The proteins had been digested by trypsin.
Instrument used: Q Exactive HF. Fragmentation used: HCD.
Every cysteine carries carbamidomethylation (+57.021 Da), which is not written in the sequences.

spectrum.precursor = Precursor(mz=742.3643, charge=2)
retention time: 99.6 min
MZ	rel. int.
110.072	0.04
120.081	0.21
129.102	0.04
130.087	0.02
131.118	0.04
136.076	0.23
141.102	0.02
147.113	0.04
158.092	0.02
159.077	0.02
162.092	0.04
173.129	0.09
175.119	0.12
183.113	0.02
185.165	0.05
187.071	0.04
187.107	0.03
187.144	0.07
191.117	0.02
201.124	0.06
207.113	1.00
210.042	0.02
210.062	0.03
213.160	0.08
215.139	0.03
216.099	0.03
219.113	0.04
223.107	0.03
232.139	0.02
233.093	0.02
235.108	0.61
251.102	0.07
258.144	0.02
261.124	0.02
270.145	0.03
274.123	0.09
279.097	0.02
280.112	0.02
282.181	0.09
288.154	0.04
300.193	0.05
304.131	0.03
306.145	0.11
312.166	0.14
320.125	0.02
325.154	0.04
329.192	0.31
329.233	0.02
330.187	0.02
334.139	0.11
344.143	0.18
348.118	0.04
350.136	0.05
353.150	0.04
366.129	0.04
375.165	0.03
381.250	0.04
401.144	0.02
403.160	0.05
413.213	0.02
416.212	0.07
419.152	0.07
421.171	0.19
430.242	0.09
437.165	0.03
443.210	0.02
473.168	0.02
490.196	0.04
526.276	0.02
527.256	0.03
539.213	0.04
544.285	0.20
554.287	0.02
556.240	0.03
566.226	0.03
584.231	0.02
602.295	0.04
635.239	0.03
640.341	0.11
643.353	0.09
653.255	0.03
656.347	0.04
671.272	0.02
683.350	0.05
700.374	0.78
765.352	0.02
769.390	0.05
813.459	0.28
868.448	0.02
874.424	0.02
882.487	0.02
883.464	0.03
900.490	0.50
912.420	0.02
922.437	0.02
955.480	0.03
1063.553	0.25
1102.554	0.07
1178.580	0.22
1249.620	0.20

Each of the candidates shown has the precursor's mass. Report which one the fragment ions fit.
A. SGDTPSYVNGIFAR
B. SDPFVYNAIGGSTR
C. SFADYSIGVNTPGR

SFADYSIGVNTPGR, listed as C. b and y ions matched in the spectrum: 1 for A, 1 for B and 17 for C.

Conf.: high, 99%
Fragment ions:
- immonium F, 120.081
- immonium Y, 136.076
- y(1)-NH3, 158.092
- internal AD-CO, 159.077
- internal SI-CO, 173.129
- y(1), 175.119
- internal SI-H2O, 183.113
- internal AD, 187.071
- internal FA-CO, 191.117
- internal SI, 201.124
- a(2), 207.113
- internal NT, 216.099
- internal FA, 219.113
- internal YS-CO, 223.107
- y(2), 232.139
- internal YS-H2O, 233.093
- b(2), 235.108
- internal YS, 251.102
- internal SIG, 258.144
- internal DY, 279.097
- b(3), 306.145
- y(3)-NH3, 312.166
- y(3), 329.192
- internal FAD, 334.139
- internal DYS-H2O, 348.118
- internal ADY, 350.136
- internal DYS, 366.129
- b(4)-H2O, 403.160
- y(4)-NH3, 413.213
- b(4), 421.171
- y(4), 430.242
- internal ADYS, 437.165
- y(5)-H2O, 526.276
- y(5)-NH3, 527.256
- y(5), 544.285
- a(5), 556.240
- b(5)-H2O, 566.226
- b(5), 584.231
- y(6), 643.353
- b(6)-H2O, 653.255
- b(6), 671.272
- y(7)-NH3, 683.350
- y(7), 700.374
- y(8), 813.459
- y(9)-H2O, 882.487
- y(9)-NH3, 883.464
- y(9), 900.490
- b(9)-H2O, 922.437
- y(10), 1063.553
- y(11), 1178.580
- y(12), 1249.620